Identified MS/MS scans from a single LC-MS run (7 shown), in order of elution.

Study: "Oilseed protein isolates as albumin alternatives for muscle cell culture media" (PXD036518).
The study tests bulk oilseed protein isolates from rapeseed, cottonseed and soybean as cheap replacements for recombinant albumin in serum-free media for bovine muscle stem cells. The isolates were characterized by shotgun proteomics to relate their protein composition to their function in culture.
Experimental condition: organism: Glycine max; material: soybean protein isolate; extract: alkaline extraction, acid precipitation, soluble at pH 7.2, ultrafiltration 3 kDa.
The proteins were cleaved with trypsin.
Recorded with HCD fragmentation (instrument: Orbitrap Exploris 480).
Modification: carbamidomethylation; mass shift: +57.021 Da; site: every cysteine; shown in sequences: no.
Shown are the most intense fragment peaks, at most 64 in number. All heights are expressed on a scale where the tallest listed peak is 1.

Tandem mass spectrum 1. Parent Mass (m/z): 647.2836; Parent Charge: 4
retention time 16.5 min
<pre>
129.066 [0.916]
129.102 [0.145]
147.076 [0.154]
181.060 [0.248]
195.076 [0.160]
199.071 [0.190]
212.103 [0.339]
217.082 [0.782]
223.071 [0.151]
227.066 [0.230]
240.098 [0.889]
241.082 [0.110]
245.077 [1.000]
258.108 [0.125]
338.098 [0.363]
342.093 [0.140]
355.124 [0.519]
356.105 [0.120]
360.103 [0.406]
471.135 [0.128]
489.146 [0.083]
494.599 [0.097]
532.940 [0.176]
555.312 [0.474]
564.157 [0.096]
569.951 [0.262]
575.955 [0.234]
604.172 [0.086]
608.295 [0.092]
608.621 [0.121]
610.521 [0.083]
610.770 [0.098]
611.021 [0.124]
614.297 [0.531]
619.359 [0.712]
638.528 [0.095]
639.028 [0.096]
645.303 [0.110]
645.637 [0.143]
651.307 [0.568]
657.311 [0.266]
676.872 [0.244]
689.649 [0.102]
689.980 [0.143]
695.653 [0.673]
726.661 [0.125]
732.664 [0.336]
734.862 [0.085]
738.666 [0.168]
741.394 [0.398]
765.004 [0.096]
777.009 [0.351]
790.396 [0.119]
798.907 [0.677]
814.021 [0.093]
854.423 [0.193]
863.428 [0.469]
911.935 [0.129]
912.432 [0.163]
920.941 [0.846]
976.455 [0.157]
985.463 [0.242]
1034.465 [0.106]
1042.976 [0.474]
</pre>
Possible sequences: {"EQDEDEDEDEDKPRPSRPSQGK": "99%"}
Modified residues: none
Mass error: -2.3 ppm
Precursor neutral mass: 2585.105 Da
Residues the ladder does not order: E1-Q2, P13-K22
Peak identities:
<pre>
129.066 [0.916] ?
129.102 [0.145] y1-H2O
147.076 [0.154] ?
181.060 [0.248] ?
195.076 [0.160] ?
199.071 [0.190] ?
212.103 [0.339] ?
217.082 [0.782] int. DE-CO
223.071 [0.151] ?
227.066 [0.230] int. DE-H2O
240.098 [0.889] b2-H2O
241.082 [0.110] b2-NH3
245.077 [1.000] int. DE
258.108 [0.125] b2
338.098 [0.363] ?
342.093 [0.140] int. DED-H2O
355.124 [0.519] b3-H2O
356.105 [0.120] b3-NH3
360.103 [0.406] int. DED
471.135 [0.128] ?
489.146 [0.083] int. DEDE
494.599 [0.097] y13+++
532.940 [0.176] y14+++
555.312 [0.474] y10++
564.157 [0.096] ?
569.951 [0.262] ?
575.955 [0.234] y15+++
604.172 [0.086] ?
608.295 [0.092] ?
608.621 [0.121] ?
610.521 [0.083] ?
610.770 [0.098] ?
611.021 [0.124] ?
614.297 [0.531] y16+++
619.359 [0.712] y11++
638.528 [0.095] ?
639.028 [0.096] ?
645.303 [0.110] ?
645.637 [0.143] ?
651.307 [0.568] ?
657.311 [0.266] y17+++
676.872 [0.244] y12++
689.649 [0.102] ?
689.980 [0.143] ?
695.653 [0.673] y18+++
726.661 [0.125] ?
732.664 [0.336] ?
734.862 [0.085] ?
738.666 [0.168] y19+++
741.394 [0.398] y13++
765.004 [0.096] ?
777.009 [0.351] y20+++
790.396 [0.119] y14-NH3++
798.907 [0.677] y14++
814.021 [0.093] ?
854.423 [0.193] y15-H2O++
863.428 [0.469] y15++
911.935 [0.129] y16-H2O++
912.432 [0.163] y16-NH3++
920.941 [0.846] y16++
976.455 [0.157] y17-H2O++
985.463 [0.242] y17++
1034.465 [0.106] y18-NH3++
1042.976 [0.474] y18++
</pre>

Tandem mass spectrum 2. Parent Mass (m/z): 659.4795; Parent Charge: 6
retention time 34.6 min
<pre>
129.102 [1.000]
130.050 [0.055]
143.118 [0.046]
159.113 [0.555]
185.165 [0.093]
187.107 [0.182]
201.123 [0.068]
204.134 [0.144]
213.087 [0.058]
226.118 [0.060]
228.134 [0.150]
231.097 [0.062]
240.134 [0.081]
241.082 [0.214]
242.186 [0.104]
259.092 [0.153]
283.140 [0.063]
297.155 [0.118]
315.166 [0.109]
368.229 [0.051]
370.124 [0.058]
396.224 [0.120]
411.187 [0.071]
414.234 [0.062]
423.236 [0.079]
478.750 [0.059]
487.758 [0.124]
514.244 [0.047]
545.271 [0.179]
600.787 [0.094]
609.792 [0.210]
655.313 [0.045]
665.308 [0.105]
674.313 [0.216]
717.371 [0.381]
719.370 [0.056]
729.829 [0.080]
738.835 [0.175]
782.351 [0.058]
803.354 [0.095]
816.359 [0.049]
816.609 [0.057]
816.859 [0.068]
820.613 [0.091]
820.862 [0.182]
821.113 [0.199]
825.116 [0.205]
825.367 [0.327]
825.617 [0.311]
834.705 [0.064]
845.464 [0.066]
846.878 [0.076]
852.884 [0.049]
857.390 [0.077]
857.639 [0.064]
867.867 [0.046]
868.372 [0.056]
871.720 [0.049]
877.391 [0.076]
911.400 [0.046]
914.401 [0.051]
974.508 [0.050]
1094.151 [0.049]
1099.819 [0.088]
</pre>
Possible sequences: {"GGLSVIKPPTDEQQQRPQEEEEEEEDEKPQCKGK": "90%"}
Modified residues: only the fixed ones
Mass error: -2.7 ppm
Source protein: Glycinin G1 (GY1, P04776)
Precursor neutral mass: 3950.833 Da
Residues the ladder does not order: G1-L3, I6-K7, P8-Q13, Q15-E21, P29-K32, G33-K34
Peak identities:
<pre>
129.102 [1.000] y1-H2O
130.050 [0.055] ?
143.118 [0.046] ?
159.113 [0.555] ?
185.165 [0.093] ?
187.107 [0.182] y2-NH3
201.123 [0.068] ?
204.134 [0.144] y2
213.087 [0.058] ?
226.118 [0.060] ?
228.134 [0.150] b3
231.097 [0.062] ?
240.134 [0.081] ?
241.082 [0.214] ?
242.186 [0.104] ?
259.092 [0.153] ?
283.140 [0.063] ?
297.155 [0.118] b4-H2O
315.166 [0.109] b4
368.229 [0.051] ?
370.124 [0.058] ?
396.224 [0.120] b5-H2O
411.187 [0.071] int. PPTD
414.234 [0.062] b5
423.236 [0.079] y7++
478.750 [0.059] y8-H2O++
487.758 [0.124] y8++
514.244 [0.047] int. KPQC
545.271 [0.179] y9++
600.787 [0.094] y10-H2O++
609.792 [0.210] y10++
655.313 [0.045] ?
665.308 [0.105] y11-H2O++
674.313 [0.216] y11++
717.371 [0.381] y6
719.370 [0.056] ?
729.829 [0.080] y12-H2O++
738.835 [0.175] y12++
782.351 [0.058] ?
803.354 [0.095] y13++
816.359 [0.049] ?
816.609 [0.057] ?
816.859 [0.068] ?
820.613 [0.091] ?
820.862 [0.182] ?
821.113 [0.199] ?
825.116 [0.205] ?
825.367 [0.327] ?
825.617 [0.311] ?
834.705 [0.064] y20+++
845.464 [0.066] y7
846.878 [0.076] ?
852.884 [0.049] ?
857.390 [0.077] ?
857.639 [0.064] ?
867.867 [0.046] ?
868.372 [0.056] ?
871.720 [0.049] ?
877.391 [0.076] y21+++
911.400 [0.046] ?
914.401 [0.051] ?
974.508 [0.050] y8
1094.151 [0.049] ?
1099.819 [0.088] y27+++
</pre>

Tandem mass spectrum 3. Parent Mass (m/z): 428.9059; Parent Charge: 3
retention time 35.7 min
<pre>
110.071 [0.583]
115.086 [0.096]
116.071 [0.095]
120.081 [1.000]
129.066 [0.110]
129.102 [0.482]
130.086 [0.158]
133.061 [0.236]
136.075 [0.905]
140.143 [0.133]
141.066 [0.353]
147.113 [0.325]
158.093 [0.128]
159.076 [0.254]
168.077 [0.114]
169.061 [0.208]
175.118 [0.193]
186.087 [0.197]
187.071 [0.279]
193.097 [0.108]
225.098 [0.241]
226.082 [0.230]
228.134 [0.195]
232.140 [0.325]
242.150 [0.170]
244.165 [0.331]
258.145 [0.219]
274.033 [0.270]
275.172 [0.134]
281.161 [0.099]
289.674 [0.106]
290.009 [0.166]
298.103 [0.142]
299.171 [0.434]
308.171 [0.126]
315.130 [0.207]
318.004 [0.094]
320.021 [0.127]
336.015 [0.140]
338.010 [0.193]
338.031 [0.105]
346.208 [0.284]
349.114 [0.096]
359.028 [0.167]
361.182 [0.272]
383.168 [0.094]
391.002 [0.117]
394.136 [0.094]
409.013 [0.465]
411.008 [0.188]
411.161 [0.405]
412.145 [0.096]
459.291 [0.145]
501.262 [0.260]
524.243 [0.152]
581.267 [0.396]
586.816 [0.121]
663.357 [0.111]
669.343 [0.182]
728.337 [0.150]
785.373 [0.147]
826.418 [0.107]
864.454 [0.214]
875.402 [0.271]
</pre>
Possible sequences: {"LGLHNAGYLAQK": "99%"}
Modified residues: none
Mass error: -2.1 ppm
Precursor neutral mass: 1283.696 Da
Residues the ladder does not order: L1-L3, N5-G7
Peak identities:
<pre>
110.071 [0.583] imm(H)
115.086 [0.096] ?
116.071 [0.095] ?
120.081 [1.000] ?
129.066 [0.110] ?
129.102 [0.482] y1-H2O
130.086 [0.158] y1-NH3
133.061 [0.236] ?
136.075 [0.905] imm(Y)
140.143 [0.133] ?
141.066 [0.353] ?
147.113 [0.325] y1
158.093 [0.128] ?
159.076 [0.254] ?
168.077 [0.114] ?
169.061 [0.208] ?
175.118 [0.193] ?
186.087 [0.197] ?
187.071 [0.279] ?
193.097 [0.108] ?
225.098 [0.241] ?
226.082 [0.230] ?
228.134 [0.195] ?
232.140 [0.325] ?
242.150 [0.170] ?
244.165 [0.331] ?
258.145 [0.219] y2-NH3
274.033 [0.270] ?
275.172 [0.134] y2
281.161 [0.099] ?
289.674 [0.106] ?
290.009 [0.166] ?
298.103 [0.142] ?
299.171 [0.434] ?
308.171 [0.126] int. GLH
315.130 [0.207] ?
318.004 [0.094] ?
320.021 [0.127] ?
336.015 [0.140] ?
338.010 [0.193] ?
338.031 [0.105] ?
346.208 [0.284] y3
349.114 [0.096] ?
359.028 [0.167] ?
361.182 [0.272] ?
383.168 [0.094] ?
391.002 [0.117] ?
394.136 [0.094] ?
409.013 [0.465] ?
411.008 [0.188] ?
411.161 [0.405] ?
412.145 [0.096] ?
459.291 [0.145] y4
501.262 [0.260] y9++
524.243 [0.152] ?
581.267 [0.396] ?
586.816 [0.121] ?
663.357 [0.111] b7
669.343 [0.182] ?
728.337 [0.150] ?
785.373 [0.147] ?
826.418 [0.107] b8
864.454 [0.214] y8
875.402 [0.271] ?
</pre>

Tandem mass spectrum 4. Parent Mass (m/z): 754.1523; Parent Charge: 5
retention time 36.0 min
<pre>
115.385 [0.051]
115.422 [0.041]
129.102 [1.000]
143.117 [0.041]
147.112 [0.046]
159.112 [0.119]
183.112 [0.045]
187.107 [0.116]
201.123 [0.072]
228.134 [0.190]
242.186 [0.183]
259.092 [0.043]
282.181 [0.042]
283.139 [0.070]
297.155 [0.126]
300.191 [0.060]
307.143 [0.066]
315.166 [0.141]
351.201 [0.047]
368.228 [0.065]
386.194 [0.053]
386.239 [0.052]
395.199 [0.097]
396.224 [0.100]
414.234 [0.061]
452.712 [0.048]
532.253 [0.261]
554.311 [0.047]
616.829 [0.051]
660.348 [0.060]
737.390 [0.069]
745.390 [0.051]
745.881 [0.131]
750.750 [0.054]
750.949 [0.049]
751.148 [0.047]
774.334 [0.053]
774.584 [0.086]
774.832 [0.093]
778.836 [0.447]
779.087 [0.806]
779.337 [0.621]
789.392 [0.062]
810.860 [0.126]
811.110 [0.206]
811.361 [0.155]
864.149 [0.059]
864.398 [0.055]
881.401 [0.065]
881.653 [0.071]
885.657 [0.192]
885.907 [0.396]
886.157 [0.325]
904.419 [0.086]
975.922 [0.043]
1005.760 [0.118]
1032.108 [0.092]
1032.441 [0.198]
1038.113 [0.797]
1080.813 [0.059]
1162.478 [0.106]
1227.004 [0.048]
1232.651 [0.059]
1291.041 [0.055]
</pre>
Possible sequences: {"GGLSVIKPPTDEQQQRPQEEEEEEEDEKPQCK": "90%"}
Modified residues: only the fixed ones
Mass error: -0.6 ppm
Source protein: Glycinin G1 (GY1, P04776)
Precursor neutral mass: 3765.725 Da
Residues the ladder does not order: G1-L3, P9-E25, P29-Q30
Peak identities:
<pre>
115.385 [0.051] ?
115.422 [0.041] ?
129.102 [1.000] y1-H2O
143.117 [0.041] ?
147.112 [0.046] y1
159.112 [0.119] ?
183.112 [0.045] ?
187.107 [0.116] ?
201.123 [0.072] ?
228.134 [0.190] b3
242.186 [0.183] ?
259.092 [0.043] ?
282.181 [0.042] int. LSV-H2O
283.139 [0.070] ?
297.155 [0.126] b4-H2O
300.191 [0.060] int. LSV
307.143 [0.066] y2
315.166 [0.141] b4
351.201 [0.047] ?
368.228 [0.065] ?
386.194 [0.053] y6-H2O++
386.239 [0.052] a5
395.199 [0.097] y6++
396.224 [0.100] b5-H2O
414.234 [0.061] b5
452.712 [0.048] y7++
532.253 [0.261] y4
554.311 [0.047] ?
616.829 [0.051] ?
660.348 [0.060] y5
737.390 [0.069] ?
745.390 [0.051] ?
745.881 [0.131] ?
750.750 [0.054] p-NH3^5
750.949 [0.049] p-NH3^5 iso1
751.148 [0.047] p-NH3^5 iso2
774.334 [0.053] ?
774.584 [0.086] ?
774.832 [0.093] ?
778.836 [0.447] ?
779.087 [0.806] ?
779.337 [0.621] ?
789.392 [0.062] y6
810.860 [0.126] ?
811.110 [0.206] ?
811.361 [0.155] ?
864.149 [0.059] ?
864.398 [0.055] ?
881.401 [0.065] ?
881.653 [0.071] ?
885.657 [0.192] ?
885.907 [0.396] ?
886.157 [0.325] ?
904.419 [0.086] y7
975.922 [0.043] ?
1005.760 [0.118] y24+++
1032.108 [0.092] ?
1032.441 [0.198] ?
1038.113 [0.797] y25+++
1080.813 [0.059] y26+++
1162.478 [0.106] ?
1227.004 [0.048] ?
1232.651 [0.059] ?
1291.041 [0.055] ?
</pre>

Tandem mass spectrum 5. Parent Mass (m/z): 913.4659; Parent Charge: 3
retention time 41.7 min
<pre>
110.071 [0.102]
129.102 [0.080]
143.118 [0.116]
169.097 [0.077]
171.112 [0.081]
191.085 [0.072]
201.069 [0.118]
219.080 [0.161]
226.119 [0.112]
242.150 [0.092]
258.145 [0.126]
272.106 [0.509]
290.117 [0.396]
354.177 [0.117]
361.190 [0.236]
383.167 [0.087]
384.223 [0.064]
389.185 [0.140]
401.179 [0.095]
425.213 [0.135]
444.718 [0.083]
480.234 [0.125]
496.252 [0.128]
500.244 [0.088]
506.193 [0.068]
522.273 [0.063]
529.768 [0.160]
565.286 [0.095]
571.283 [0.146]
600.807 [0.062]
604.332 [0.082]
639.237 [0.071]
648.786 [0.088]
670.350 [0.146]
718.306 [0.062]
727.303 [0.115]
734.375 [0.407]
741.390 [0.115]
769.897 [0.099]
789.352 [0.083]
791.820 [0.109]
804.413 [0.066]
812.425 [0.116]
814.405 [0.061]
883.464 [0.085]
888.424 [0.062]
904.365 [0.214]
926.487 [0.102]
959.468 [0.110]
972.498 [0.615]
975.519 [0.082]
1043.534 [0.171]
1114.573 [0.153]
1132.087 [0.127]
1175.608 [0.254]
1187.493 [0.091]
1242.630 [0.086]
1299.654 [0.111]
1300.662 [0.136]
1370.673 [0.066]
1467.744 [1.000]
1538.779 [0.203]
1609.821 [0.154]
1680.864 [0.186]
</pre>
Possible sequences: {"MSAVSGGGAAVAVAAAPAGGAAAPAAEAKEEK": "99%"}
Modified residues: none
Mass error: +2.0 ppm
Precursor neutral mass: 2737.376 Da
Residues the ladder does not order: M1-S2, G6-A10, P17-A18, G20-A21, P24-A25, A26-E27, A28-K32
Peak identities:
<pre>
110.071 [0.102] ?
129.102 [0.080] y1-H2O
143.118 [0.116] int. AV-CO
169.097 [0.077] int. AP
171.112 [0.081] int. AV
191.085 [0.072] a2
201.069 [0.118] b2-H2O
219.080 [0.161] b2
226.119 [0.112] int. PAG
242.150 [0.092] int. AAV
258.145 [0.126] y2-H2O
272.106 [0.509] b3-H2O
290.117 [0.396] b3
354.177 [0.117] int. PAGGA
361.190 [0.236] a4
383.167 [0.087] ?
384.223 [0.064] ?
389.185 [0.140] b4
401.179 [0.095] ?
425.213 [0.135] int. PAGGAA
444.718 [0.083] ?
480.234 [0.125] ?
496.252 [0.128] ?
500.244 [0.088] ?
506.193 [0.068] ?
522.273 [0.063] y10++
529.768 [0.160] ?
565.286 [0.095] ?
571.283 [0.146] ?
600.807 [0.062] ?
604.332 [0.082] y5
639.237 [0.071] ?
648.786 [0.088] ?
670.350 [0.146] ?
718.306 [0.062] ?
727.303 [0.115] ?
734.375 [0.407] y16++
741.390 [0.115] ?
769.897 [0.099] y17++
789.352 [0.083] b10
791.820 [0.109] ?
804.413 [0.066] y7
812.425 [0.116] ?
814.405 [0.061] ?
883.464 [0.085] ?
888.424 [0.062] b11
904.365 [0.214] ?
926.487 [0.102] ?
959.468 [0.110] b12
972.498 [0.615] y9
975.519 [0.082] y22++
1043.534 [0.171] y10
1114.573 [0.153] y11
1132.087 [0.127] y27++
1175.608 [0.254] y28++
1187.493 [0.091] ?
1242.630 [0.086] y13
1299.654 [0.111] y14
1300.662 [0.136] y14 iso1
1370.673 [0.066] ?
1467.744 [1.000] y16
1538.779 [0.203] y17
1609.821 [0.154] y18
1680.864 [0.186] y19
</pre>

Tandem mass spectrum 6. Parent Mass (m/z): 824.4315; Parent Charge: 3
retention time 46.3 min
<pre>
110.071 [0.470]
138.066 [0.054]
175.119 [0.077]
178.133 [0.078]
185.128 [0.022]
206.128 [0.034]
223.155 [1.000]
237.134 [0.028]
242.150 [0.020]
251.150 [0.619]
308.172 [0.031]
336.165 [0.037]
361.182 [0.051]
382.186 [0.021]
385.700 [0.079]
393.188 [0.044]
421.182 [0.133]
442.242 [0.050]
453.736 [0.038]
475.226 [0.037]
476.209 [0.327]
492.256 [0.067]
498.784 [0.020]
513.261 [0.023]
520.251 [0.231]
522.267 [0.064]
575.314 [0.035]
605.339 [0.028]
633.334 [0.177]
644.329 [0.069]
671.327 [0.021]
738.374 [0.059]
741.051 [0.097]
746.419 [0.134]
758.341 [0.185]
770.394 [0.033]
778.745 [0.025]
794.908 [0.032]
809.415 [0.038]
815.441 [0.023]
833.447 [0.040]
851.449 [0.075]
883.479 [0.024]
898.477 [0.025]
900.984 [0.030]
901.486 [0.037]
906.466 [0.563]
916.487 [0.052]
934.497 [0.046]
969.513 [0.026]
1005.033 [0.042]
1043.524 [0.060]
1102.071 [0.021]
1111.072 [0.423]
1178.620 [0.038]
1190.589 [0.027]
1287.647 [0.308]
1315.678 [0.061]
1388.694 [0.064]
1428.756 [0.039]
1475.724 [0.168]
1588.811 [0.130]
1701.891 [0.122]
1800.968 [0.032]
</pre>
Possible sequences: {"HIPDAHVIISTPFHPAYVTAER": "99%"}
Modified residues: none
Mass error: -1.2 ppm
Precursor neutral mass: 2470.273 Da
Residues the ladder does not order: P3-D4, V18-E21
Peak identities:
<pre>
110.071 [0.470] imm(H)
138.066 [0.054] ?
175.119 [0.077] y1
178.133 [0.078] ?
185.128 [0.022] ?
206.128 [0.034] ?
223.155 [1.000] a2
237.134 [0.028] int. HV
242.150 [0.020] ?
251.150 [0.619] b2
308.172 [0.031] int. AHV
336.165 [0.037] b6++
361.182 [0.051] y6-NH3++
382.186 [0.021] int. PFH
385.700 [0.079] b7++
393.188 [0.044] ?
421.182 [0.133] int. PDAH
442.242 [0.050] b8++
453.736 [0.038] y8++
475.226 [0.037] ?
476.209 [0.327] ?
492.256 [0.067] ?
498.784 [0.020] b9++
513.261 [0.023] y9-H2O++
520.251 [0.231] int. PDAHV
522.267 [0.064] y9++
575.314 [0.035] y5
605.339 [0.028] ?
633.334 [0.177] int. PDAHVI
644.329 [0.069] y11++
671.327 [0.021] b6
738.374 [0.059] y6
741.051 [0.097] y20+++
746.419 [0.134] ?
758.341 [0.185] ?
770.394 [0.033] b7
778.745 [0.025] y21+++
794.908 [0.032] y14++
809.415 [0.038] y7
815.441 [0.023] ?
833.447 [0.040] ?
851.449 [0.075] y15++
883.479 [0.024] b8
898.477 [0.025] ?
900.984 [0.030] y16++
901.486 [0.037] y16++ iso1
906.466 [0.563] y8
916.487 [0.052] ?
934.497 [0.046] ?
969.513 [0.026] y17++
1005.033 [0.042] y18++
1043.524 [0.060] y9
1102.071 [0.021] y20-H2O++
1111.072 [0.423] y20++
1178.620 [0.038] ?
1190.589 [0.027] y10
1287.647 [0.308] y11
1315.678 [0.061] ?
1388.694 [0.064] y12
1428.756 [0.039] b13
1475.724 [0.168] y13
1588.811 [0.130] y14
1701.891 [0.122] y15
1800.968 [0.032] y16
</pre>

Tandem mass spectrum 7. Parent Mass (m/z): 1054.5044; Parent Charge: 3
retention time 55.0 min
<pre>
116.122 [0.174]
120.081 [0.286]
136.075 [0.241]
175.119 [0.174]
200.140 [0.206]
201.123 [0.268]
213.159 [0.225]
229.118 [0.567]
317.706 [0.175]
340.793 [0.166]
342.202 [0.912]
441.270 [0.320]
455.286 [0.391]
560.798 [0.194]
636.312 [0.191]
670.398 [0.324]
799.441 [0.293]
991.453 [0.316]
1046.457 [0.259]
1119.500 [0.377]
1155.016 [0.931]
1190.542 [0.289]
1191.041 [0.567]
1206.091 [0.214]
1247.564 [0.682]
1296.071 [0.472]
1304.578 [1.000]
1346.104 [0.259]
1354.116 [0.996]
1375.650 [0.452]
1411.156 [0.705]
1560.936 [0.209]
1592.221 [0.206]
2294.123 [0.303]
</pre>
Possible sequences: {"IDILVNNAAEQYECGTVEDIDEPRLER": "90%"}
Modified residues: only the fixed ones
Mass error: -2.2 ppm
Precursor neutral mass: 3160.491 Da
Residues the ladder does not order: I1-D2, E10-V17, E18-D21, P23-E26
Peak identities:
<pre>
116.122 [0.174] ?
120.081 [0.286] ?
136.075 [0.241] imm(Y)
175.119 [0.174] y1
200.140 [0.206] ?
201.123 [0.268] a2
213.159 [0.225] int. LV
229.118 [0.567] b2
317.706 [0.175] ?
340.793 [0.166] ?
342.202 [0.912] b3
441.270 [0.320] int. DILV
455.286 [0.391] b4
560.798 [0.194] ?
636.312 [0.191] y10++
670.398 [0.324] y5
799.441 [0.293] y6
991.453 [0.316] ?
1046.457 [0.259] y17-NH3++
1119.500 [0.377] y18++
1155.016 [0.931] y19++
1190.542 [0.289] y20++
1191.041 [0.567] y20++ iso1
1206.091 [0.214] ?
1247.564 [0.682] y21++
1296.071 [0.472] y22-NH3++
1304.578 [1.000] y22++
1346.104 [0.259] ?
1354.116 [0.996] y23++
1375.650 [0.452] ?
1411.156 [0.705] ?
1560.936 [0.209] ?
1592.221 [0.206] ?
2294.123 [0.303] ?
</pre>